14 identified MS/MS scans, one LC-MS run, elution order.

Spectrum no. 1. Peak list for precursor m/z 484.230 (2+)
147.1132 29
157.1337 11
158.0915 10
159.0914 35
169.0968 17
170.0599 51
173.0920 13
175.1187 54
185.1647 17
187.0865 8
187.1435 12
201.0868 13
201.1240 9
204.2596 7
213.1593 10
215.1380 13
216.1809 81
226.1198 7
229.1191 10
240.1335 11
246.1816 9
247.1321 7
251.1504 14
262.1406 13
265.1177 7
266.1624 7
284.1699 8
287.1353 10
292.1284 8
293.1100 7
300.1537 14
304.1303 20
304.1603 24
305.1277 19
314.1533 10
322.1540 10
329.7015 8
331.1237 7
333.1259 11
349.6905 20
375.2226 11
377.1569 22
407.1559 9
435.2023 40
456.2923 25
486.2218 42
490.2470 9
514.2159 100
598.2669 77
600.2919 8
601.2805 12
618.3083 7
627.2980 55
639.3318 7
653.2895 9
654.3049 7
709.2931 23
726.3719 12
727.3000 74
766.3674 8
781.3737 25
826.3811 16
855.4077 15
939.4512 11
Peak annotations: 147.1132 y1; 159.0914 imm. W; 262.1406 y2; 322.1540 a2; 375.2226 y3; 490.2470 y4; 600.2919 y5-H2O; 601.2805 y5-NH3; 618.3083 y5; 781.3737 y6
Top hit: WYQDLDK, probability 90%

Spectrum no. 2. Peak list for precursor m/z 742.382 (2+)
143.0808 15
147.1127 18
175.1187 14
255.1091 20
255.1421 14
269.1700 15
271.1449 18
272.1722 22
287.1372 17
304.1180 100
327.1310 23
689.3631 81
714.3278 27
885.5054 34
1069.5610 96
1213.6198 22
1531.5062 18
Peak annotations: 143.0808 b2; 147.1127 y1; 689.3631 y6; 1069.5610 y10; 1213.6198 y12
Top hit: AAQGSPSPVPSMVQK, probability 90%

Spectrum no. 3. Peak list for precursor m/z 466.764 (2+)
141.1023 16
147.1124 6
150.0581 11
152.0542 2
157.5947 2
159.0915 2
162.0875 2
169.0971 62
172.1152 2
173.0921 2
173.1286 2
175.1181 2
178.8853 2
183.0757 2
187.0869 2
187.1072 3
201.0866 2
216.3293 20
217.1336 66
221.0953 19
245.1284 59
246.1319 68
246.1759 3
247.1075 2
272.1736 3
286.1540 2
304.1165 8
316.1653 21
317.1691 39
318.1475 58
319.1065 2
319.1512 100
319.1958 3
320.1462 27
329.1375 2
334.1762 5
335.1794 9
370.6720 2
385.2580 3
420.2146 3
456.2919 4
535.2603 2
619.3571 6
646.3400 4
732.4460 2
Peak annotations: 173.0921 a2; 175.1181 y1; 183.0757 b2-H2O; 201.0866 b2; 272.1736 y2; 385.2580 y3; 456.2919 y4; 619.3571 y5; 732.4460 y6
Top hit: EAIYALPR, probability 90%

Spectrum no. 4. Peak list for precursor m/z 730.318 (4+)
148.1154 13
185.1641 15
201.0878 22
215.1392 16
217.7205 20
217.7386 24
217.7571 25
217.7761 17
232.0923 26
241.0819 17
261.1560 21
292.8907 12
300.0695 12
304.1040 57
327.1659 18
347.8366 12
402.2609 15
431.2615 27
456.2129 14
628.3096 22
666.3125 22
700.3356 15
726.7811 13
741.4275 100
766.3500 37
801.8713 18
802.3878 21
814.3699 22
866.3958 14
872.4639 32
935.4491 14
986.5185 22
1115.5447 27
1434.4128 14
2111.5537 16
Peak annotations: 402.2609 y3; 628.3096 b6; 666.3125 y12++; 766.3500 y14++; 801.8713 y15++; 814.3699 b8; 866.3958 y16++
Top hit: GGEERVGEEDEEAAEAEAEAEEAERAR, probability 90%

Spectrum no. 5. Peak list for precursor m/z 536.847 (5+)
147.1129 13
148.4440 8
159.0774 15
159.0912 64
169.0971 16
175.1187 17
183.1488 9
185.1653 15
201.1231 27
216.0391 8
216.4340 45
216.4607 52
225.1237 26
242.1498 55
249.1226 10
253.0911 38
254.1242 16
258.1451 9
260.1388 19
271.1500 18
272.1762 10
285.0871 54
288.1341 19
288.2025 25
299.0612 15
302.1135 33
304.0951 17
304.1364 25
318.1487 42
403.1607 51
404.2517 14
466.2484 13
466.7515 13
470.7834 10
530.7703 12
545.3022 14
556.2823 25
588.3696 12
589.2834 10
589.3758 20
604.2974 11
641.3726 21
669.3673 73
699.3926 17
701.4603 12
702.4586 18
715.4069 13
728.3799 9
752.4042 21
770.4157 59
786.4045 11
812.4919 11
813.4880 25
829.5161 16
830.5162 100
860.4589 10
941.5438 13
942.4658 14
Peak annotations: 175.1187 y1; 253.0911 b2; 288.2025 y2; 466.2484 y8++; 466.7515 y8++ iso1; 530.7703 y9++; 604.2974 y10++
Top hit: DHPDLQGHPTDEMFESVGDRELR, probability 90%

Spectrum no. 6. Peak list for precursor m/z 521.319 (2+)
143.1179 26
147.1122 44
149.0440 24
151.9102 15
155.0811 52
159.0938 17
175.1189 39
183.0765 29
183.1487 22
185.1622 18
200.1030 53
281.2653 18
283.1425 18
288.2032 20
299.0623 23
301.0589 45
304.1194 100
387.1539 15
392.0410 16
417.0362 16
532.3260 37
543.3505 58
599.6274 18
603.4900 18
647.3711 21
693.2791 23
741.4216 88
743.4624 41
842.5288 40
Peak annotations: 147.1122 y1; 183.0765 b2-NH3; 200.1030 b2; 543.3505 y5; 743.4624 y7; 842.5288 y8
Top hit: AQVSIPLSVK, probability 90%

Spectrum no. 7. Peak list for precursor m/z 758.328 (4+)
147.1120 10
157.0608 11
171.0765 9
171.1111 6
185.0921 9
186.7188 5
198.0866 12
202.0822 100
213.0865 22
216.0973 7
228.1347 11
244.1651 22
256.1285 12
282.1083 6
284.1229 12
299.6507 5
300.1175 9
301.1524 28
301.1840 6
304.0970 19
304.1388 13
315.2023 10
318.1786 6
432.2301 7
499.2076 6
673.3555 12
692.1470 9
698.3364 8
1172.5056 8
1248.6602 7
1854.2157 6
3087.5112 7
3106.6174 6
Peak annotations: 147.1120 y1; 185.0921 int. SP; 198.0866 int. QS-H2O; 202.0822 b2; 213.0865 int. PD; 216.0973 int. QS; 228.1347 int. VQ; 244.1651 y2; 282.1083 int. SPD-H2O; 284.1229 b3-NH3; 300.1175 int. SPD; 301.1524 b3; 315.2023 y3; 499.2076 b5-NH3; 698.3364 y6; 1172.5056 y10
Top hit: SNVQSPDATEEDFTSHIESEEMHDAPK, probability 90%

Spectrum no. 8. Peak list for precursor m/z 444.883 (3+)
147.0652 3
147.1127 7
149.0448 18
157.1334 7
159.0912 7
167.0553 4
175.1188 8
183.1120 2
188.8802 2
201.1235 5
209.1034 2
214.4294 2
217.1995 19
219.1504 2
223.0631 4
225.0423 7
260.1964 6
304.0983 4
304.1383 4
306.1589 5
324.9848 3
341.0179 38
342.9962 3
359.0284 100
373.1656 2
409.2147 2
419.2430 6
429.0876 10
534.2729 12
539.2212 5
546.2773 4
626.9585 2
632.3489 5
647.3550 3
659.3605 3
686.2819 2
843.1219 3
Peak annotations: 175.1188 y1; 306.1589 y2; 419.2430 y3; 534.2729 y4; 539.2212 b5; 647.3550 y5; 686.2819 b6
Top hit: NSHAEFLDIMR, probability 90%

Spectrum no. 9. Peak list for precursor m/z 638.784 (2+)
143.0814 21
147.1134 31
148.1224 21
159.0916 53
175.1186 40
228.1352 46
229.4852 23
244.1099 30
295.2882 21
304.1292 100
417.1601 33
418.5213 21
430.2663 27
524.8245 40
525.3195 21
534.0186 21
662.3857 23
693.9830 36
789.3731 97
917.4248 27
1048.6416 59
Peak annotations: 159.0916 imm. W; 175.1186 y1; 417.1601 b3; 789.3731 y7; 917.4248 y9
Top hit: (+42.01)-MWGAPDESSVR, probability 90%

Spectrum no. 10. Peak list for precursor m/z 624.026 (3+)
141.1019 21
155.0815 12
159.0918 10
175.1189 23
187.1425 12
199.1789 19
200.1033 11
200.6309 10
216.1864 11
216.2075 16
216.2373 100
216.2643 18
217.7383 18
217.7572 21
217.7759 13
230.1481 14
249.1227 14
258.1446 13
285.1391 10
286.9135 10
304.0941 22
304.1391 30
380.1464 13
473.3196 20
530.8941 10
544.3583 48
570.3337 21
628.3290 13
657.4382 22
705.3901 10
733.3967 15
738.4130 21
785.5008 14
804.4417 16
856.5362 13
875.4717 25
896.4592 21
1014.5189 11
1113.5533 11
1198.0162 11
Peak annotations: 473.3196 y4; 544.3583 y5; 657.4382 y6; 738.4130 b7; 785.5008 y7; 856.5362 y8; 1014.5189 b9
Top hit: SNRLPGIFEAQIAGLRK, probability 90%

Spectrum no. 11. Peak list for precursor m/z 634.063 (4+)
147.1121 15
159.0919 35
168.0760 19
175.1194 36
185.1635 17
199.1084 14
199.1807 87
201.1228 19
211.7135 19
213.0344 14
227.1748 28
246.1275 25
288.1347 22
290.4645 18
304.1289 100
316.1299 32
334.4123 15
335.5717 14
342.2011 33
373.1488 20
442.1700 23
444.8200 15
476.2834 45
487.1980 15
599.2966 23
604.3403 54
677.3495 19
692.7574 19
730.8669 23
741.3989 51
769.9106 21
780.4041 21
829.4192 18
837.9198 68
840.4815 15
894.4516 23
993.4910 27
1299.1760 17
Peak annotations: 159.0919 imm. W; 168.0760 b2-H2O; 175.1194 y1; 316.1299 b3-NH3; 373.1488 b4-NH3; 476.2834 y4; 487.1980 b5-NH3; 604.3403 y5; 677.3495 y18+++; 741.3989 y6; 769.9106 y13++; 829.4192 y14-H2O++; 840.4815 y7; 894.4516 y15-NH3++
Top hit: QGFGNPAGEHWLGNEVVHQLTSR, probability 90%

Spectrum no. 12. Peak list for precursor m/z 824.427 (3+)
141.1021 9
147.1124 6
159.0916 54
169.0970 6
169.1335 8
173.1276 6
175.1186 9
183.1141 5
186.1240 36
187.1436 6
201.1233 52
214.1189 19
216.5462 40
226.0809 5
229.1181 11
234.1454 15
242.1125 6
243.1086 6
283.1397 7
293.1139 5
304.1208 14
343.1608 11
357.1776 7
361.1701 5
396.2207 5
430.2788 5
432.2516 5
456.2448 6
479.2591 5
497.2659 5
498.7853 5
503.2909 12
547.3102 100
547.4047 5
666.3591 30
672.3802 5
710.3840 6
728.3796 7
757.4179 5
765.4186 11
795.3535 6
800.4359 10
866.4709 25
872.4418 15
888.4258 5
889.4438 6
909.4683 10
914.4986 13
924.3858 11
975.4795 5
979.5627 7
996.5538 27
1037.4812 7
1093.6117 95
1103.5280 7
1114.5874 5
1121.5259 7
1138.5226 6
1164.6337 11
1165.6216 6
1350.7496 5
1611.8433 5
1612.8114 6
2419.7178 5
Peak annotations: 141.1021 int. AP-CO; 159.0916 imm. W; 169.0970 int. AP; 173.1276 int. SI-CO; 175.1186 y1; 183.1141 int. SI-H2O; 186.1240 a2; 201.1233 int. SI; 214.1189 b2; 243.1086 int. QN; 283.1397 b3-H2O; 293.1139 int. YE; 396.2207 b4-H2O; 430.2788 y4; 498.7853 y9++; 547.3102 y10++; 672.3802 y6; 710.3840 b7-H2O; 728.3796 b7; 800.4359 y7; 872.4418 y15++; 975.4795 b9-NH3; 996.5538 y9; 1093.6117 y10; 1103.5280 b10-H2O; 1121.5259 b10; 1164.6337 y11; 1350.7496 y12
Top hit: NVSINTVTYEWAPPVQNQALAR, probability 90%
Likely interfering peptide: STATISGLKPGVDYTITVYAVTGR (3+), giving 361.1701 b4; 503.2909 y5; 666.3591 y6; 866.4709 y8; 979.5627 y9; 1611.8433 y15

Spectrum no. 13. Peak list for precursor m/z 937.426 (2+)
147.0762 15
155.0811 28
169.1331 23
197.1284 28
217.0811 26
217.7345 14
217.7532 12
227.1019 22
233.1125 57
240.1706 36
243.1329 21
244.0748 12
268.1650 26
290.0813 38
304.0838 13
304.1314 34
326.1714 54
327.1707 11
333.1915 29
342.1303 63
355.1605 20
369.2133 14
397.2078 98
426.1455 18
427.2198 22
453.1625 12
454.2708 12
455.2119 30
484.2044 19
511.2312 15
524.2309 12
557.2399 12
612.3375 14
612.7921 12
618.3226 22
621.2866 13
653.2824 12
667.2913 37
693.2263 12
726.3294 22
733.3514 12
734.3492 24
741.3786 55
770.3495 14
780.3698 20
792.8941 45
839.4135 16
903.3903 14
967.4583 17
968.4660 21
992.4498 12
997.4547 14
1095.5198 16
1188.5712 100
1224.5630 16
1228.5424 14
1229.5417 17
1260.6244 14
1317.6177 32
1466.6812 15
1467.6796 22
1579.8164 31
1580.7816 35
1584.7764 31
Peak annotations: 268.1650 int. PGI; 290.0813 b2; 326.1714 int. EPV; 333.1915 y2; 397.2078 int. PGIE; 426.1455 b4-H2O; 557.2399 b5; 618.3226 y5; 733.3514 y6; 792.8941 y14++; 992.4498 y8; 1188.5712 y10; 1317.6177 y11; 1584.7764 y14
Top hit: EC(+57.02)PGIEPVC(+57.02)VDLGDWK, probability 90%

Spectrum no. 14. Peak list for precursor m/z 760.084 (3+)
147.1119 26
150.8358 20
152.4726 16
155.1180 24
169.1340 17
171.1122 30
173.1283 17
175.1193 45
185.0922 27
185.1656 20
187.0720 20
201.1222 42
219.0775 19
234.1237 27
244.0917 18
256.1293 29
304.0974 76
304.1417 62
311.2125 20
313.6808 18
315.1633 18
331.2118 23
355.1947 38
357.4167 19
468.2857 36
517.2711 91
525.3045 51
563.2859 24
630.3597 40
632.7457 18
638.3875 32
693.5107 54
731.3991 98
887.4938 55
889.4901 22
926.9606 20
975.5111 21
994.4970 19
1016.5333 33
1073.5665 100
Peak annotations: 171.1122 b2; 173.1283 int. SI-CO; 175.1193 y1; 185.0922 int. PS; 187.0720 int. GE; 201.1222 int. SI; 244.0917 int. GEG; 256.1293 int. APS; 331.2118 y3; 355.1947 b4; 517.2711 y5; 525.3045 b6; 630.3597 y6; 638.3875 b7; 731.3991 y7; 887.4938 y9; 889.4901 b10-NH3; 1016.5333 y10; 1073.5665 y11
Top hit: VAPSAVLGPNVSIGEGVTIGEGVR, probability 99%

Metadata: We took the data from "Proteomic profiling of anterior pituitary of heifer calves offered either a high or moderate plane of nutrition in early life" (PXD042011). Sample: Bos taurus. Sample details: material: anterior pituitary; time: 21 weeks of age. Proteolytic enzyme: trypsin. Fragment spectra were generated by HCD and measured on Q Exactive HF.